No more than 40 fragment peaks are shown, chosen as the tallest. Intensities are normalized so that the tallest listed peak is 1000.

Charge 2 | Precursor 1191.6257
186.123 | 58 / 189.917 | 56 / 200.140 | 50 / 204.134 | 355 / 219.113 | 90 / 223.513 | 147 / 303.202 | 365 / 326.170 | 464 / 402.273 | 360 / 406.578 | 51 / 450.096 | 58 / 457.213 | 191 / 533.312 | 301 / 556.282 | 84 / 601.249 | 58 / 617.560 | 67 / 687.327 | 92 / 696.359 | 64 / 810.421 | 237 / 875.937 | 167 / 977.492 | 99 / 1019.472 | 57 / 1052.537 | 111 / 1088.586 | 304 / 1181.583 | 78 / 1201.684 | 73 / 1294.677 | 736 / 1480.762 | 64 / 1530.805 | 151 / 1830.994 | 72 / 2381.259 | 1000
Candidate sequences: {"AFVSFGDKTVELPVEMVMVVGK": "confident"}
Modified residues: none
Chemical formula: C109H176N24O31S2
Calculated mass: 2381.2375 Da
Error: -0.3 ppm
Backbone bonds with an ion: 13 of 21
Organism: Nitrososphaera viennensis
Measured neutral mass: 2381.237 Da
Labelled peaks: 186.123: y2-H2O, 204.134: y2, 219.113: b2, 303.202: y3, 326.170: int. PVE, 402.273: y4, 457.213: int. PVEM, 533.312: y5, 556.282: int. PVEMV, 696.359: b13^2, 810.421: b15^2, 875.937: b16^2, 1052.537: b10, 1088.586: y10, 1181.583: b11, 1201.684: y11, 1294.677: b12, 1530.805: y14, 1830.994: y17

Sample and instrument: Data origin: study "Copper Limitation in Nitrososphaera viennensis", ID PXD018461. The sample under study is from Nitrososphaera viennensis EN76. Experimental condition: strain: EN76; material: cells; treatment: copper limitation (TETA chelator); time: 13 days; extract: TRIzol protein extract. Protease used: trypsin. Mass spectrometer: Q Exactive Plus. Fragment peaks have been charge-reduced to 1+ wherever their charge could be determined.